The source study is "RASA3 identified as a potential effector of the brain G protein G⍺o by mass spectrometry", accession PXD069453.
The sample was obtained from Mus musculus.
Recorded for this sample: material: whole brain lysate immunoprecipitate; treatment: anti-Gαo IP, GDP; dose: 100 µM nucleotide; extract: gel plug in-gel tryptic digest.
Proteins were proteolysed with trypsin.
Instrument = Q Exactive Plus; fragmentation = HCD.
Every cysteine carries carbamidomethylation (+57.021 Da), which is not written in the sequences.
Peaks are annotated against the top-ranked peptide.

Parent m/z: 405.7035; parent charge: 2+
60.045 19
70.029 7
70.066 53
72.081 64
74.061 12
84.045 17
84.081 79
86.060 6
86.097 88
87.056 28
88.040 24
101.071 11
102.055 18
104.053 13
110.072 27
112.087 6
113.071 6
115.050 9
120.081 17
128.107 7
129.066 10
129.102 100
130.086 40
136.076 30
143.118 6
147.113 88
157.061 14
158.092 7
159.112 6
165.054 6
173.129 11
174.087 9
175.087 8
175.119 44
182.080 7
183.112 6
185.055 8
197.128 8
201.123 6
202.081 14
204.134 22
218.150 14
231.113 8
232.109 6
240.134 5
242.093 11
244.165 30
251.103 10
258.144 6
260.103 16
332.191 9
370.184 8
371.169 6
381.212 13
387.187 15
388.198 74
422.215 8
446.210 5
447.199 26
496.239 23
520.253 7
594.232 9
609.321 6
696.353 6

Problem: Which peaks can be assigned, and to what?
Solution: 147.113 is y1+ +K; 218.150 is y2+ +A; 381.212 is y3+ +Y; 496.239 is y4+ +D; 609.321 is y5+ +L; 696.353 is y6+ +S; 202.081 is b2+ +NS; 129.102 is y1-H2O+; 130.086 is y1-NH3+; 201.123 is y2-NH3+; 185.055 is b2-NH3+; 87.056 is a1+; 174.087 is a2+; 60.045 is imm S; 84.081 is imm K-NH3; 86.097 is imm L/I; 88.040 is imm D; 136.076 is imm Y

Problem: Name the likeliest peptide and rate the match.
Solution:
- NSLDYAK (prob. 99%)

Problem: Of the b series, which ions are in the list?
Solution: b2.

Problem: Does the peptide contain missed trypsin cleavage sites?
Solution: No site was missed.